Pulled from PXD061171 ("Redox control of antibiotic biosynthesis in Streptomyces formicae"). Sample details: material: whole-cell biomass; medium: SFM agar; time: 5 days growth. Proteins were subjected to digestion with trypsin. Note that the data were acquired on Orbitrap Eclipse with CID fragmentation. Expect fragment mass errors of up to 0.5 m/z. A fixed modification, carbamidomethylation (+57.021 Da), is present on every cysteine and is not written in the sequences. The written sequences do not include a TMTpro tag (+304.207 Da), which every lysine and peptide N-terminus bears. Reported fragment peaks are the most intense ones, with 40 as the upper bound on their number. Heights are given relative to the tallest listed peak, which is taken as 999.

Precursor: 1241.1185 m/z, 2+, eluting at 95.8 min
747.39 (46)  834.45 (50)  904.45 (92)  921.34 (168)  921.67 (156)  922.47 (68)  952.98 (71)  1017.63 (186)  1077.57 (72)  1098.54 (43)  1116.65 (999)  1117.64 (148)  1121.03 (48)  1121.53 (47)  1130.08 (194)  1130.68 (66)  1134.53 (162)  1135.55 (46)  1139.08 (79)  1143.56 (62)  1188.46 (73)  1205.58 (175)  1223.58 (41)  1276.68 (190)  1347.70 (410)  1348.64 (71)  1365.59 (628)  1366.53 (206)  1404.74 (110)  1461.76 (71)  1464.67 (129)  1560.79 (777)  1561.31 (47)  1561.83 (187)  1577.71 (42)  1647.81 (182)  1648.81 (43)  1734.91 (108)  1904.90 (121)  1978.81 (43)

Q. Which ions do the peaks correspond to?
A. 747.39: y7 | 834.45: y8 | 921.34: y9 | 1077.57: y11 | 1134.53: y12 | 1205.58: y13 | 1365.59: y14 | 1464.67: y15 | 1577.71: y16 | 1978.81: y20 | 904.45: b6 | 1017.63: b7 | 1116.65: b8 | 1276.68: b9 | 1347.70: b10 | 1404.74: b11 | 1461.76: b12 | 1560.79: b13 | 1647.81: b14 | 1734.91: b15 | 1904.90: b17 | 1098.54: b8-H2O | 1117.64: b8+i | 1135.55: y12+i | 1348.64: b10+i | 1366.53: y14+i | 1648.81: b14+i

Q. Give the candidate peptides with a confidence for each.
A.
- VVDDGNLVCAGGVSSGIDGSLW (prob. 0.99)

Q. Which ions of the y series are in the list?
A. y7, y8, y9, y11, y12, y13, y14, y15, y16 and y20.

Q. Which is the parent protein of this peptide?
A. ThiJ/PfpI family protein (KY5_7926c, A0A291QN69), residues 182 to 203.

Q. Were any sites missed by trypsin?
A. None.

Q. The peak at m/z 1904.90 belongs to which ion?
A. It is b17 at m/z 1904.90: the first 17 residues (VVDDGNLVCAGGVSSGI), charge 1+.